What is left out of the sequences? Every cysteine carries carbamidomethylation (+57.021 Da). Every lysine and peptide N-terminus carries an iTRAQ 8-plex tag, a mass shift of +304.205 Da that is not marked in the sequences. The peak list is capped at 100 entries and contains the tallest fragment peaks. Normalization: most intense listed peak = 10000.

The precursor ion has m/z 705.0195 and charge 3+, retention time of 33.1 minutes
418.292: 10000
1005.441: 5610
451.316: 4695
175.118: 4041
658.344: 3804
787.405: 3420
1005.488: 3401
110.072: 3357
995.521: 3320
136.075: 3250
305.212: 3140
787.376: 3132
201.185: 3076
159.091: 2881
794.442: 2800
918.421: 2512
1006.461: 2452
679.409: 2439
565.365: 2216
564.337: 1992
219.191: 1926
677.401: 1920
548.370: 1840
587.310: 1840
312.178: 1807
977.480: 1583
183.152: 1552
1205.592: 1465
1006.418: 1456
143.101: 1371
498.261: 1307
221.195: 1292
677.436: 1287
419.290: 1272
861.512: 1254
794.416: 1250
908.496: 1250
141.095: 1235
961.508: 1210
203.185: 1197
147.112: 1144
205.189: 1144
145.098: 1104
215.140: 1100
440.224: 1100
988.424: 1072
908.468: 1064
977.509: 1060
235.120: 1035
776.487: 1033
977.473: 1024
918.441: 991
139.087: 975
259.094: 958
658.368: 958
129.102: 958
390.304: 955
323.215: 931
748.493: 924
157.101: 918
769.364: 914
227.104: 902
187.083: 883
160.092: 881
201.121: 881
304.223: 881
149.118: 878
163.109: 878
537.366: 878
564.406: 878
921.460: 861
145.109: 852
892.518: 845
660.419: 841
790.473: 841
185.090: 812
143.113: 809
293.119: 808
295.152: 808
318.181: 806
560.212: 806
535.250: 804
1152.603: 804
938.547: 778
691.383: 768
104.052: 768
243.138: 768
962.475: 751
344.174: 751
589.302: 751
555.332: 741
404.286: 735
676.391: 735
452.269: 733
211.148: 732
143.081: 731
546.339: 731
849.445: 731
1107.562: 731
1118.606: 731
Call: IFNDNSLSMEAFQHR
Certainty: 0.99
Theoretical neutral mass: 2112.0365 Da
Bonds covered: 13 of 14
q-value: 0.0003
Residues the ladder does not order: F12-Q13
Fragment ions:
104.05  imm(M)
110.07  imm(H)
175.12  y1
295.15  y2-NH3
305.21  tag ion
312.18  y2
390.30  a1
418.29  b1
537.37  a2
565.37  b2
587.31  y4
658.34  y5
679.41  b3
769.36  y6-H2O
787.38  y6
794.44  b4
908.47  b5
918.42  y7
977.51  b6-H2O
988.42  y8-NH3
995.52  b6
1005.44  y8
1205.59  y10

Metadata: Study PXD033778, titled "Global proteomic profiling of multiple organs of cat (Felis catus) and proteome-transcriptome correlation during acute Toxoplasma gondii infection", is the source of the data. The sample derives from Felis catus. Experimental condition: time: 7 days post-infection. Protein digestion was performed with trypsin. Data acquired on TripleTOF 5600.